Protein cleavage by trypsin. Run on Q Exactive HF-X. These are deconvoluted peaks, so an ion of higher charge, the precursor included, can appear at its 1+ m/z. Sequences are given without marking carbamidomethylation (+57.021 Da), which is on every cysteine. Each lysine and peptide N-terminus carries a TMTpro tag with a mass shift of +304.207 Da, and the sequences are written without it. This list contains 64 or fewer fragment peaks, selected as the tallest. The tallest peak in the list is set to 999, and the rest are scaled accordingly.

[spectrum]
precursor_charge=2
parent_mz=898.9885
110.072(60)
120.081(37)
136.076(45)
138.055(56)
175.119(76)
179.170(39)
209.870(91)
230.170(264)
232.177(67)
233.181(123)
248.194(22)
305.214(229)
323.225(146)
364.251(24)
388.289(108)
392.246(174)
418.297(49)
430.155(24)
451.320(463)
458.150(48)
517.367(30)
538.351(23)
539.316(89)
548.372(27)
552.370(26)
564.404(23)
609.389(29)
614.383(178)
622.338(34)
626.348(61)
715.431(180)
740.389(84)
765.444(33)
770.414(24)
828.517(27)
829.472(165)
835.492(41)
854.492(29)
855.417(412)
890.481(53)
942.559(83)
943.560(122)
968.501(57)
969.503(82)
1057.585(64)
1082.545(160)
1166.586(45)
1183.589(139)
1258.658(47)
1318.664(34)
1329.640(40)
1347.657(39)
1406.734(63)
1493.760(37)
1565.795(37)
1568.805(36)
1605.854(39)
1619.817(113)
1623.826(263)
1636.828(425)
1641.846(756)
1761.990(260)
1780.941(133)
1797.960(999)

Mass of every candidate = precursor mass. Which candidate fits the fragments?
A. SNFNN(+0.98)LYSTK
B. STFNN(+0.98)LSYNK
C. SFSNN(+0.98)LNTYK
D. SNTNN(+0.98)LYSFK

Option: C; peptide: SFSNN(+0.98)LNTYK. Matches among the b and y ions: 3 for A, 2 for B, 15 for C and 2 for D.

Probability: 99%
Fragment matches: 451.320 -> y1, 614.383 -> y2, 715.431 -> y3, 829.472 -> y4, 942.559 -> y5, 1057.585 -> y6, 1258.658 -> y8, 392.246 -> b1, 539.316 -> b2, 626.348 -> b3, 740.389 -> b4, 855.417 -> b5, 968.501 -> b6, 1082.545 -> b7, 1183.589 -> b8, 1329.640 -> b9-NH3, 364.251 -> a1, 890.481 -> parent-NH3++, 120.081 -> imm(F), 136.076 -> imm(Y), 305.214 -> cleaved tag